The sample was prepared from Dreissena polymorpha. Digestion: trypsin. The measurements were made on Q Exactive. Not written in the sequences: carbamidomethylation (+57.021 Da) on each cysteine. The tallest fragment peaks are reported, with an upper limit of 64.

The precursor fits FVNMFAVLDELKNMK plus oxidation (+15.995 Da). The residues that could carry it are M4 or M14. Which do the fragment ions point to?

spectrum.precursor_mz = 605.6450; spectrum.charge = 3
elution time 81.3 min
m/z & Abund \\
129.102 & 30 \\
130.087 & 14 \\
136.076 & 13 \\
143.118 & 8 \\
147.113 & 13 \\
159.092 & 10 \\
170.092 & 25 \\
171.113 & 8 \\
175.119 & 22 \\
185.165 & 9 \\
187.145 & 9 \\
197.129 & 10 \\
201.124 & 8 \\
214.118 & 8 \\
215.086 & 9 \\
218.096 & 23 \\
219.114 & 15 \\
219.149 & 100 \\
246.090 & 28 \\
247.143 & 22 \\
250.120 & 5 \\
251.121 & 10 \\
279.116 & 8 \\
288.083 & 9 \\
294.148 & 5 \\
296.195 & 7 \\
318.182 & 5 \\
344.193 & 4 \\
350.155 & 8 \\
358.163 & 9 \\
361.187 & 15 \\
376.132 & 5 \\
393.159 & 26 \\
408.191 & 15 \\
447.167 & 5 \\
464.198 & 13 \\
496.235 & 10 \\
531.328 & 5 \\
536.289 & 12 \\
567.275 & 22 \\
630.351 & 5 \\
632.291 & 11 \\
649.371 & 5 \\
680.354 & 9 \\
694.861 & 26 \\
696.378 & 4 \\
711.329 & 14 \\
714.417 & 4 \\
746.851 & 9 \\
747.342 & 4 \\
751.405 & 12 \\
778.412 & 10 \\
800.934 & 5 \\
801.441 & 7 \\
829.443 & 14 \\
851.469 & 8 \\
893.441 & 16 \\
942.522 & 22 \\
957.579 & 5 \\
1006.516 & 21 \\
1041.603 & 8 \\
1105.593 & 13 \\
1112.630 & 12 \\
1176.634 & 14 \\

The modification must be on M14, not on M4, to fit y3 at 408.191, y7 at 893.441 and y8 at 1006.516. Answer: M14 (FVNMFAVLDELKNM[+15.9949]K).

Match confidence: 99%
Ions assigned:
* 129.102 = y1-H2O
* 130.087 = y1-NH3
* 147.113 = y1
* 219.149 = a2
* 247.143 = b2
* 294.148 = y2
* 318.182 = int(FAV)
* 344.193 = y3-CH4SO
* 350.155 = int(MFA)
* 358.163 = int(LDE)
* 361.187 = b3
* 393.159 = int(NMF)
* 408.191 = y3
* 464.198 = int(NMFA)
* 536.289 = y4
* 649.371 = y5
* 714.417 = y6-CH4SO
* 778.412 = y6
* 829.443 = y7-CH4SO
* 893.441 = y7
* 942.522 = y8-CH4SO
* 1006.516 = y8
* 1105.593 = y9
* 1112.630 = y10-CH4SO
* 1176.634 = y10